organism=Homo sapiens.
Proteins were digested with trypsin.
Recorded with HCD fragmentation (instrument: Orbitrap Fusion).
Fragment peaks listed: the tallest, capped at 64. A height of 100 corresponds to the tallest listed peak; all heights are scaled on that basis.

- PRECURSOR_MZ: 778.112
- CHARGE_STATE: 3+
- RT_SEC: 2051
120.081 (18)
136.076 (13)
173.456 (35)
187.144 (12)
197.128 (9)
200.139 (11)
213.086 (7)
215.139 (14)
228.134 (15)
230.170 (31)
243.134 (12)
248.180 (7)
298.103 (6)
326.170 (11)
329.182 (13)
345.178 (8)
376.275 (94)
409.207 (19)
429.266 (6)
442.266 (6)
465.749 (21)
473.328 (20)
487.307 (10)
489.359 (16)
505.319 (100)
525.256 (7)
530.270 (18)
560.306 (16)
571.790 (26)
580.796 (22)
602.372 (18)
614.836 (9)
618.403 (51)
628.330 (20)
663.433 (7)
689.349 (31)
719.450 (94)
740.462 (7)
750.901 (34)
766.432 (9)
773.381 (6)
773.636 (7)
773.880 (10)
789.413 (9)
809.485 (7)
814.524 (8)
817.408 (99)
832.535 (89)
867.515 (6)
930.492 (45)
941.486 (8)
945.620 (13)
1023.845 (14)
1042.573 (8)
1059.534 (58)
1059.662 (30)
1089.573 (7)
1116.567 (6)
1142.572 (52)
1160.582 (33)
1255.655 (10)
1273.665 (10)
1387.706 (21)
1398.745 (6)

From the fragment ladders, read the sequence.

Neutral mass 2331.314 Da (precursor m/z 778.112, 3+).

Here is the y series, read from the C-terminus and starting from water plus a proton (19.018):
y1 376.275: +357.257 = K(+229.16)
y2 505.319: +129.044 = E
y3 618.403: +113.084 = L/I
y4 719.450: +101.047 = T
y5 832.535: +113.085 = L/I
y6 945.620: +113.085 = L/I
y7 1059.662: +114.042 = N
Last y ion to whole peptide (MH+): 1272.66 = a gap that this step does not resolve

Reading the b ions from the N-terminus, with a proton (1.007) as the start:
b2 429.266: +428.259 = tentatively A + Q, after taking off the terminal +229.16, order unknown
b3 560.306: +131.040 = M
b4 689.349: +129.043 = E
b5 817.408: +128.059 = Q
b6 930.492: +113.084 = L/I
b7 1059.534: +129.042 = E
b8 1160.582: +101.048 = T
b9 1273.665: +113.083 = L/I
b10 1387.706: +114.041 = N

Result: <gap 428.259>MEQLETLNLLTLEK[TMT6plex], incomplete where a mass is shown. Any L could be I.

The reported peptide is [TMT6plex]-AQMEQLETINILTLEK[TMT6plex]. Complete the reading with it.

428.259 Da is [TMT6plex]-AQ, whose residues add up to 428.259.
Its calculated mass is 2331.313 Da, and the precursor gives 2331.314.

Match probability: 99%
Fragment matches: int. TI-CO 187.144, int. TI-H2O 197.128, int. IN-CO 200.139, int. TI 215.139, int. IN 228.134, whole tag 230.170, int. LE 243.134, int. TIN 329.182, y1 376.275, b2 429.266, int. TINI 442.266, y2-H2O 487.307, y2 505.319, b3 560.306, y3 618.403, b4 689.349, y4 719.450, a5 789.413, y5-H2O 814.524, b5 817.408, y5 832.535, b6 930.492, y6 945.620, b7 1059.534, y7 1059.662, b8-H2O 1142.572, b8 1160.582, b9-H2O 1255.655, b9 1273.665, b10 1387.706